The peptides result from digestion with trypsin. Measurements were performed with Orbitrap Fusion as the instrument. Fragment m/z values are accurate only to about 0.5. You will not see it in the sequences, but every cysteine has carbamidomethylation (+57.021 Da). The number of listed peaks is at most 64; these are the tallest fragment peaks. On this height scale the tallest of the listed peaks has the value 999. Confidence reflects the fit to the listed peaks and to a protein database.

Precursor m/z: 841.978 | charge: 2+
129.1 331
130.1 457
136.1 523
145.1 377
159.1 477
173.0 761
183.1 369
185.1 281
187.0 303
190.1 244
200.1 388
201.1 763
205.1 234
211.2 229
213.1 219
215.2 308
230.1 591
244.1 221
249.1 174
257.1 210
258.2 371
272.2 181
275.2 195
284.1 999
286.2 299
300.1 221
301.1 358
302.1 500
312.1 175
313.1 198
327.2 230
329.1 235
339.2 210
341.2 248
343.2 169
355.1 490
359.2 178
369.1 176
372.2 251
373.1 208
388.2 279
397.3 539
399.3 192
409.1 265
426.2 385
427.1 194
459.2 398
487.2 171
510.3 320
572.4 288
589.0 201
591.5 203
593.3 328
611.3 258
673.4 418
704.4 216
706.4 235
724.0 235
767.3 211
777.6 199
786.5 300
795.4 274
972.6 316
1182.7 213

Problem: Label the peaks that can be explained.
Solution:
129.1 y1-18
159.1 immonium W
173.0 a2
183.1 b2-18
201.1 b2
257.1 y2-18
275.2 y2
284.1 b3-18
302.1 b3
355.1 b4-18
373.1 b4
388.2 y3
459.2 y4
572.4 y5
673.4 y6
786.5 y7
972.6 y8
1182.7 y10

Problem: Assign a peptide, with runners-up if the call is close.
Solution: AETAQPLWITLALQK, 99%